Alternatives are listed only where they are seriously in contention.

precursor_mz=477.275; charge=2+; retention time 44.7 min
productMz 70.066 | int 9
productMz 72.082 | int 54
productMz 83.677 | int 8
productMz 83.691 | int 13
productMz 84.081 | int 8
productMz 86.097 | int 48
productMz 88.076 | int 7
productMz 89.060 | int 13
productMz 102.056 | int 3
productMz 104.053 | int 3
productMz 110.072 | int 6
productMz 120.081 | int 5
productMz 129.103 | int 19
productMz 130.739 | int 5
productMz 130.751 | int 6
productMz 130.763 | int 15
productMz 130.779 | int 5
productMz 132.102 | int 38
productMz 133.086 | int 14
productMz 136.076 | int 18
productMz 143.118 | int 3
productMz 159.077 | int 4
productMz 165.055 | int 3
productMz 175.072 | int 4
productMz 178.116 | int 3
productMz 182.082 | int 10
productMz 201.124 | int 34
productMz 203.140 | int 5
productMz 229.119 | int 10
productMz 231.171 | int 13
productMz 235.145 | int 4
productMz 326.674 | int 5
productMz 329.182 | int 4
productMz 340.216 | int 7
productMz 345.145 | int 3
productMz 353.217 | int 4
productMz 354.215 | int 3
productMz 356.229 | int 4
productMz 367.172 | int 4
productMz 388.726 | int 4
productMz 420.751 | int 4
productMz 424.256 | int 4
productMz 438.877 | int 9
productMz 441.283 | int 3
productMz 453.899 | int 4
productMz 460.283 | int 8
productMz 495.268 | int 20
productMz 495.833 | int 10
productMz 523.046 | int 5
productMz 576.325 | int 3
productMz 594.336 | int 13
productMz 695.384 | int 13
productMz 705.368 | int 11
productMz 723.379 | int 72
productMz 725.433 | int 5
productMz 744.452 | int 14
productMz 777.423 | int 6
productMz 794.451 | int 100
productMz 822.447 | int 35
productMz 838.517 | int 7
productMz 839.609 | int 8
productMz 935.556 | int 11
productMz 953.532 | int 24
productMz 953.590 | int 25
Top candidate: DLKHTGAVL - 99%
Modifications: none; Chemical formula: C42H72N12O13; Calculated mass: 952.5342 Da; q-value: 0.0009; From protein: Dolichyl-diphosphooligosaccharide--protein glycosyltransferase subunit 1 (RPN1, P04843); Position in protein: 249-257; Organism: Homo sapiens; Observed mass: 952.535 Da; Residues whose order the peaks leave open: K3-G6
Ions assigned: imm V (72.08), imm K-NH3 (84.08), imm L/I (86.10), imm H (110.07), y1+ (132.10), internal TG (159.08), a2+ (201.12), b2+ (229.12), y2+ (231.17), b6++ (326.67), internal TGAV (329.18), y7-H2O++ (354.22), internal HTGA (367.17), a7+ (695.38), b7-H2O+ (705.37), b7+ (723.38), y7+ (725.43), a8+ (794.45), b8+ (822.45), y8+ (838.52)

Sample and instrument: Species: Homo sapiens. Experimental condition: material: lung tumor tissue; clinical group: non-small cell lung carcinoma; extract: MHC class I immunoprecipitation (W6/32), eluted peptides. Keep in mind that nobody digested this sample with a protease before measuring it. Instrument | orbitrap.